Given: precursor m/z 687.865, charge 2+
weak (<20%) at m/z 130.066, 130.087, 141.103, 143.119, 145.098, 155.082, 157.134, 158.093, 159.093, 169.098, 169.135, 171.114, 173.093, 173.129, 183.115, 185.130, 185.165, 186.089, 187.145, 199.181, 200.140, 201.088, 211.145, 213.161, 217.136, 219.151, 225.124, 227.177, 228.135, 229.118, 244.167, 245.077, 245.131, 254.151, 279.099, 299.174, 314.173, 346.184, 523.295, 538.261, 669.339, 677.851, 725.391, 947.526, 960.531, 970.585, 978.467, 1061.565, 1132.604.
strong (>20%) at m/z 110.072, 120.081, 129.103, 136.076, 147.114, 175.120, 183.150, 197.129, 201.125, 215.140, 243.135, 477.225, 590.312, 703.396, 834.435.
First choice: ELANLMLIMGNR
How sure: 0.99
Theoretical neutral mass: 1373.7159 Da
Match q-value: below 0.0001
Residues the ladder does not order: E1-L2, G10-N11
Peak assignments: 158.093 [y1-NH3] | 175.120 [y1] | 215.140 [a2] | 225.124 [b2-H2O] | 243.135 [b2] | 299.174 [LAN internal] | 314.173 [b3] | 346.184 [y3] | 477.225 [y4] | 523.295 [b5-H2O] | 590.312 [y5] | 703.396 [y6] | 834.435 [y7] | 947.526 [y8] | 1061.565 [y9] | 1132.604 [y10]

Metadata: The sample was digested using trypsin. Ions fragmented via HCD.